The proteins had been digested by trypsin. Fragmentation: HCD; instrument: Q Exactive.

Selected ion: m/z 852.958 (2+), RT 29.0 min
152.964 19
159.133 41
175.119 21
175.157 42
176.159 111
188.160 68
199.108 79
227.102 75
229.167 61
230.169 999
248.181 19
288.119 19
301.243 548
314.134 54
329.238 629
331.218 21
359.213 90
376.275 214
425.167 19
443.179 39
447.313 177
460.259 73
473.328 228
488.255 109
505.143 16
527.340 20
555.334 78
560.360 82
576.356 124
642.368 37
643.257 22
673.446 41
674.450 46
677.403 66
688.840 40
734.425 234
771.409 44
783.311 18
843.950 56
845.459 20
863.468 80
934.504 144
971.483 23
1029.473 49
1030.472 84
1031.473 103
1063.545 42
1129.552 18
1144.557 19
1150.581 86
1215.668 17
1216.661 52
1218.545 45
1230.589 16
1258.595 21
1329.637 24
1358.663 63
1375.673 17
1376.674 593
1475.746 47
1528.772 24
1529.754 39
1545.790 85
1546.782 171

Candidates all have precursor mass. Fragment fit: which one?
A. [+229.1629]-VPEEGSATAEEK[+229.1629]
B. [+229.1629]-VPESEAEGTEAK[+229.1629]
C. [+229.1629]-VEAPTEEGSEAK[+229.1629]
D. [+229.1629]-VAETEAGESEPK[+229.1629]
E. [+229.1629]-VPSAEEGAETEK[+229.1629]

Option: B; peptide: [+229.1629]-VPESEAEGTEAK[+229.1629].

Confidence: 99%
Peak labels:
ion	m/z
int. PE-CO	199.108
int. PE	227.102
intact tag	230.169
int. SEA	288.119
a1	301.243
int. PES	314.134
b1	329.238
y1	376.275
int. PESE	443.179
y2	447.313
a3	527.340
b3	555.334
y3	576.356
b4	642.368
int. PESEAE	643.257
y4	677.403
y11++	688.840
y5	734.425
b5	771.409
p-H2O++	843.950
y6-H2O	845.459
y6	863.468
y7	934.504
b7	971.483
y8	1063.545
b9	1129.552
y9	1150.581
b10	1258.595
b11	1329.637
y11-H2O	1358.663
y11	1376.674